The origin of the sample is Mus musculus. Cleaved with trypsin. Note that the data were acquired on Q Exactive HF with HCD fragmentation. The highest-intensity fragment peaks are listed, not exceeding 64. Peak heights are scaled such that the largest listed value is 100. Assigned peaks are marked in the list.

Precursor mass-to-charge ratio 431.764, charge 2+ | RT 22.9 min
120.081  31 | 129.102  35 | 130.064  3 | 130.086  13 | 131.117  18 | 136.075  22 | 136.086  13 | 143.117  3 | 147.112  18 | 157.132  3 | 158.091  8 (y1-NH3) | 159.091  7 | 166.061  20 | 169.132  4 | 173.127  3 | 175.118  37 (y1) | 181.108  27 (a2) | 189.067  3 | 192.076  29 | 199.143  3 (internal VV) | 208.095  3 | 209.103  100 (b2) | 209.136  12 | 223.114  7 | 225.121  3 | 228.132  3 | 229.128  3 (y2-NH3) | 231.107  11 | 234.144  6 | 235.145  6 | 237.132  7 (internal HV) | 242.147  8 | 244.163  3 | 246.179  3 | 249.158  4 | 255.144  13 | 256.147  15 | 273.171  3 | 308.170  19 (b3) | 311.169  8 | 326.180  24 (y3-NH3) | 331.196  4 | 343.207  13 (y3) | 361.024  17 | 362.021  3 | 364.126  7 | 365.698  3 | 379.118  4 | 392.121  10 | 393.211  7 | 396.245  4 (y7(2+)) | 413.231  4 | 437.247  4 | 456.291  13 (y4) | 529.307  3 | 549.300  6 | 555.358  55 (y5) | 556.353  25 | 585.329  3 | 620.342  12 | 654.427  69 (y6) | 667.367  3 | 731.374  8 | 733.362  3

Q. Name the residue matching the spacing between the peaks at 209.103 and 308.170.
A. With a residue mass of 99.068, valine (V) matches the gap of 99.067.

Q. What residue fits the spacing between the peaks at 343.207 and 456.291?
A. The residue mass of leucine or isoleucine (L/I) is 113.084, which matches the gap of 113.084.

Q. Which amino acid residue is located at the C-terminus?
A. Arginine (R)

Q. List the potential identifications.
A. AHVVLPAR
Match probability: 0.99
Also possible: none found

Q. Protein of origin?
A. Protein O-glucosyltransferase 2 (Poglut2, Q9JHP7), residues 41 to 48.

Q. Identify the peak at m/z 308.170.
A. At m/z 308.170 the ion is b3, which denotes the first 3 residues (AHV), charge 1+.